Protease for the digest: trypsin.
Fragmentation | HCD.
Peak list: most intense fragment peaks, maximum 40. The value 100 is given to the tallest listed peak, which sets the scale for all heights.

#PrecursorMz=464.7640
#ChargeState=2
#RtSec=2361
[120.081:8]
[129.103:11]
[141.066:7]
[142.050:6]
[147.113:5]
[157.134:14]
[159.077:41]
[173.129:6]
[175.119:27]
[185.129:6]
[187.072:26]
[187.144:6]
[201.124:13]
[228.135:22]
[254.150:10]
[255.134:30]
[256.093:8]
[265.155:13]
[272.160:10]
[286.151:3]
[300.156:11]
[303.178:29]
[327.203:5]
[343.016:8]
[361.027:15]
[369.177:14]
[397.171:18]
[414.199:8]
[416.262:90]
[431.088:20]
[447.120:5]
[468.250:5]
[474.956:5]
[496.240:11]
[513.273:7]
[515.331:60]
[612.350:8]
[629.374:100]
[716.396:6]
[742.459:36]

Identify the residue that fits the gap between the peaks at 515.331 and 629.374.
Taking the difference yields 114.043, in agreement with asparagine (N), residue mass 114.043.

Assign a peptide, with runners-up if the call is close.
1. N[+0.9840]ALNVLQR (confidence 99%)

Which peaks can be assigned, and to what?
y5 (629.37) | y3 (416.26) | y4 (515.33) | a2 (159.08) | y6 (742.46) | y2 (303.18) | y1 (175.12) | b2 (187.07) | LN internal (228.14) | b4-NH3 (397.17) | AL-CO internal (157.13) | b5-NH3 (496.24) | b3 (300.16) | a3 (272.16) | y5-NH3 (612.35) | b4 (414.20) | b5 (513.27) | AL internal (185.13) | LNV internal (327.20) | y2-NH3 (286.15)

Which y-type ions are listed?
y1, y2, y3, y4, y5 and y6.

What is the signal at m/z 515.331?
Ion: y4. m/z: 515.331. Corresponds to the last 4 residues (VLQR), charge 1+.

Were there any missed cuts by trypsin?
Zero missed sites.